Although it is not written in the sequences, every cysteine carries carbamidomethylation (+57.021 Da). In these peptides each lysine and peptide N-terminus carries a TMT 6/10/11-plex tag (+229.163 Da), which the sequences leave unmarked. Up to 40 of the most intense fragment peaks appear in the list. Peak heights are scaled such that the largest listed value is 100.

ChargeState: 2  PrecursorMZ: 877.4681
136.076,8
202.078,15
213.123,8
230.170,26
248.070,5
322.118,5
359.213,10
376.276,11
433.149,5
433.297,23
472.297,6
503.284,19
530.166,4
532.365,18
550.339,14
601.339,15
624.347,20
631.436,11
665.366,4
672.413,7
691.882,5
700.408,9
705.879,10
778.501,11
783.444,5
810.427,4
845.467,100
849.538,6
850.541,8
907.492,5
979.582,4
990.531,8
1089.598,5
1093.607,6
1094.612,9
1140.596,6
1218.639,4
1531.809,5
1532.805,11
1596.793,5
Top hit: EIEVM[Oxidation]LEDSSK, 0.99
Modified residues: oxidation on M5; Intensity explained: 51%; Backbone bonds with an ion: 8 of 10; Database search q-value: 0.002; Neutral mass: 1752.922 Da
Ion assignments:
136.076,8 (?)
202.078,15 (?)
213.123,8 (?)
230.170,26 (tag ion)
248.070,5 (?)
322.118,5 (?)
359.213,10 (b1)
376.276,11 (y1)
433.149,5 (?)
433.297,23 (?)
472.297,6 (b2)
503.284,19 (?)
530.166,4 (?)
532.365,18 (?)
550.339,14 (y3)
601.339,15 (b3)
624.347,20 (?)
631.436,11 (?)
665.366,4 (y4)
672.413,7 (a4)
691.882,5 (?)
700.408,9 (b4)
705.879,10 (?)
778.501,11 (?)
783.444,5 (b5-CH4SO)
810.427,4 (?)
845.467,100 (parent-CH4SO++)
849.538,6 (?)
850.541,8 (?)
907.492,5 (y6)
979.582,4 (?)
990.531,8 (y7-CH4SO)
1089.598,5 (y8-CH4SO)
1093.607,6 (?)
1094.612,9 (?)
1140.596,6 (b8-CH4SO)
1218.639,4 (y9-CH4SO)
1531.809,5 (?)
1532.805,11 (?)
1596.793,5 (?)

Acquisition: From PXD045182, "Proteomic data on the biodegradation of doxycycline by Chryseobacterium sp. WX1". Sample source (organism): Chryseobacterium sp. P567. Experimental condition: strain: WX1; material: cells; time: 24 h; medium: doxycycline degradation medium. Proteolysis: trypsin. The peptide ions were fragmented by HCD; the mass spectrometer was Orbitrap Exploris 480.